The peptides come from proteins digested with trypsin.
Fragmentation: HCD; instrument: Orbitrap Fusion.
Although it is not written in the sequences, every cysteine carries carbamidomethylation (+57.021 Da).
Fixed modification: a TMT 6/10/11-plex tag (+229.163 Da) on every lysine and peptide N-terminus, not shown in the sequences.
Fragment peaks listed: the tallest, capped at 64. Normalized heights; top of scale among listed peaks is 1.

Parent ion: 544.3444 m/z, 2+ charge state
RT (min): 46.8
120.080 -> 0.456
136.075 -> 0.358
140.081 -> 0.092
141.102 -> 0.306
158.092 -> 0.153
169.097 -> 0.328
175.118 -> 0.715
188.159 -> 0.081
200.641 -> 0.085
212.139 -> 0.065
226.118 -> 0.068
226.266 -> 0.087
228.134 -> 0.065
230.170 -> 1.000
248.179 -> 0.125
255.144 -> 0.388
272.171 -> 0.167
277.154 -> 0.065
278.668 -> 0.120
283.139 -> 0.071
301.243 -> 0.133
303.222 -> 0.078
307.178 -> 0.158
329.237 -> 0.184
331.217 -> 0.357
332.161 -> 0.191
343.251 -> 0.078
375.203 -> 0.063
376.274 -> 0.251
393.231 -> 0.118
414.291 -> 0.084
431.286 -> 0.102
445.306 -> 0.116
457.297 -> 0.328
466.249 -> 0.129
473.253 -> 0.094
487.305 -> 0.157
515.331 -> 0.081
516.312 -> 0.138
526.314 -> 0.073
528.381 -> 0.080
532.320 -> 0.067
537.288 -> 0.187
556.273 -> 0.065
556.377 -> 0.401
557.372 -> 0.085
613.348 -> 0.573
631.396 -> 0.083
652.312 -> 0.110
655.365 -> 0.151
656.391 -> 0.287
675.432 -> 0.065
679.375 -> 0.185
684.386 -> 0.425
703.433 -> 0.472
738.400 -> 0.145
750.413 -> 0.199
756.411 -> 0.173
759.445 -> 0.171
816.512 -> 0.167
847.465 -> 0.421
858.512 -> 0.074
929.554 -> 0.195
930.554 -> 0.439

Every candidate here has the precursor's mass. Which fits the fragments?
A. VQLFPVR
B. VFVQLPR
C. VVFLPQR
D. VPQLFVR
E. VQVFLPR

Answer: E
Matched b and y ion counts: 5 for A, 6 for B, 3 for C, 3 for D and 9 for E.

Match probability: 0.99
Labelled peaks:
  120.080 Imm-F
  158.092 y1-17
  175.118 y1
  230.170 intact tag
  255.144 y2-17
  272.171 y2
  301.243 a1
  329.237 b1
  375.203 int(QVF)
  457.297 b2
  532.320 y4
  631.396 y5
  703.433 b4
  759.445 y6
  816.512 b5